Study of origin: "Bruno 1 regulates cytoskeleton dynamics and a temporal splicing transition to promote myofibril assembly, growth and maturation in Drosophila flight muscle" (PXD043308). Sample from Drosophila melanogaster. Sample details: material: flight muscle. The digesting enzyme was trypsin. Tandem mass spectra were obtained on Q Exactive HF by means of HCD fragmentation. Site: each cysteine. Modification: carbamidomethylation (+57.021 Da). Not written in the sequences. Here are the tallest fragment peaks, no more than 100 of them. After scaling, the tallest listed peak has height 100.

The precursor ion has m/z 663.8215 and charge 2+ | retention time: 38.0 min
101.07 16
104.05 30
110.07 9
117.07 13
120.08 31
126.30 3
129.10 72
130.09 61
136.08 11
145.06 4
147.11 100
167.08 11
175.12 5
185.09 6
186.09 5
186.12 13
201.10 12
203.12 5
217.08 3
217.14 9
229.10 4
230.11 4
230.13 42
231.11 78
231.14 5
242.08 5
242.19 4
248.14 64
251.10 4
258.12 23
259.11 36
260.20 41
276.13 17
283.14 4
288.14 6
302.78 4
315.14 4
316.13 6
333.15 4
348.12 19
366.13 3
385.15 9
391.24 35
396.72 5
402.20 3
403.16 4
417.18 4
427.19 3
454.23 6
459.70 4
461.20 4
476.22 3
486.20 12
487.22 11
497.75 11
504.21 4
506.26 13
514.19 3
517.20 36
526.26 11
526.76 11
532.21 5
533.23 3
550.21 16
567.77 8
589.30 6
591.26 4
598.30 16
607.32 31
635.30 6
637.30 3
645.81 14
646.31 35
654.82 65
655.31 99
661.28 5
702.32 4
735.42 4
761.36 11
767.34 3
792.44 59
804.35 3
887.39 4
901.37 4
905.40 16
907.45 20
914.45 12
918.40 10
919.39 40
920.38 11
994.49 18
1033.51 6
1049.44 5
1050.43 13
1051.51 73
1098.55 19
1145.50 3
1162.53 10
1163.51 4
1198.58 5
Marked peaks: {"147.11": "y1+ +K", "260.20": "y2+ +L", "391.24": "y3+ +M", "506.26": "y4+ +D", "607.32": "y5+ +T", "396.72": "y7++ +GK", "907.45": "y8+ +D", "454.23": "y8++", "994.49": "y9+ +S", "497.75": "y9++", "1051.51": "y10+ +G", "526.26": "y10++", "1198.58": "y11+ +F", "276.13": "b2+ +QF", "333.15": "b3+ +G", "129.10": "y1-H2O+", "130.09": "y1-NH3+", "242.19": "y2-H2O+", "589.30": "y5-H2O+", "1033.51": "y10-H2O+", "258.12": "b2-H2O+", "259.11": "b2-NH3+", "315.14": "b3-H2O+", "316.13": "b3-NH3+", "403.16": "b4-NH3+", "517.20": "b5-H2O+", "702.32": "b7-H2O+", "804.35": "b8-NH3+", "918.40": "b9-H2O+", "919.39": "b9-NH3+", "459.70": "b9-H2O++", "1049.44": "b10-H2O+", "1050.43": "b10-NH3+", "1162.53": "b11-H2O+", "1163.51": "b11-NH3+", "101.07": "a1+", "248.14": "a2+", "654.82": "precursor-H2O++", "655.31": "precursor-NH3++", "117.07": "internal GS-CO", "145.06": "internal GS", "186.12": "internal GK", "217.08": "internal TD", "348.12": "internal TDM", "402.20": "internal DGKT", "461.20": "internal TDML", "476.22": "internal KTDM", "104.05": "imm M", "120.08": "imm F", "526.76": "y10++ isotope"}
Shortlist:
- QFGSDGKTDMLK [99%]
PTMs: none | Chemical formula: C56H91N15O20S | Mass error: -0.1 ppm | Share of listed intensity explained: 67% | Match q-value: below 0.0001 | From protein: ATP synthase-coupling factor 6, mitochondrial (ATPsynCF6, Q24407) | Species: Drosophila melanogaster | Observed mass: 1325.628 Da